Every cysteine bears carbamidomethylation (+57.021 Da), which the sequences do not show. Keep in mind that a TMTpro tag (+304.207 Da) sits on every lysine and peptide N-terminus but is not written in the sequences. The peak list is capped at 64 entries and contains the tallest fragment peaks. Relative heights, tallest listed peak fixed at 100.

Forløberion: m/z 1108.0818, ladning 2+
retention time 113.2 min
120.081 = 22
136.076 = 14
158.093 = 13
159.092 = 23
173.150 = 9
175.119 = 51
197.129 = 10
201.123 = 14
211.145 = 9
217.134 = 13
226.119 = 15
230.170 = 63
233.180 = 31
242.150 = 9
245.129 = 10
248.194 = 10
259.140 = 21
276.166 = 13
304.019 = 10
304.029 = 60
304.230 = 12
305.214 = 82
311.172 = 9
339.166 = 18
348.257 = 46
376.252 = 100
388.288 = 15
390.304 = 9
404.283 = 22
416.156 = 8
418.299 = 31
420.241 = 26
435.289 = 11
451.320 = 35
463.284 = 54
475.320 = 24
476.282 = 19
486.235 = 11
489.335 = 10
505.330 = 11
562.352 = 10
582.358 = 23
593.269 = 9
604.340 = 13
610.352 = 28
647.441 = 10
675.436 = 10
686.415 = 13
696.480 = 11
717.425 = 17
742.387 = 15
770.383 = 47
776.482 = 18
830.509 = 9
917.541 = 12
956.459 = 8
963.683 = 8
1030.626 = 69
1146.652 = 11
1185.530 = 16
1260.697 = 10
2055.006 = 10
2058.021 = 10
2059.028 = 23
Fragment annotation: y1 (175.119); y2 (276.166); y4 (476.282); y5 (604.340); y6 (717.425); y7 (830.509); y8 (917.541); y9 (1030.626); b1 (376.252); b2 (463.284); b3 (610.352); b4 (770.383); b5 (956.459); b7 (1185.530); y1-NH3 (158.093); y2-NH3 (259.140); a1 (348.257); a2 (435.289); a3 (582.358); a4 (742.387); int(LS) (201.123); int(LQ) (242.150); int(WND) (416.156); immonium F (120.081); immonium W (159.092); cleaved tag (305.214)
Candidate: ASFCWNDLSLLQSITR - near certain
Mods: only the fixed ones; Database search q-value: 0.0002; Protein: 2-Hydroxyacid oxidase 2 (Hao2, Q07523); Taxon: Rattus norvegicus; Stretches of unproven order: N6-D7, S13-I14

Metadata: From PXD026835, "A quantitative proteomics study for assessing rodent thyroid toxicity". Source organism: Rattus norvegicus. The sample: strain: Wistar (RjHan:WI), male; material: liver; fraction: 1. Digested with trypsin. Fragmentation was carried out by HCD, with Q Exactive HF as the instrument.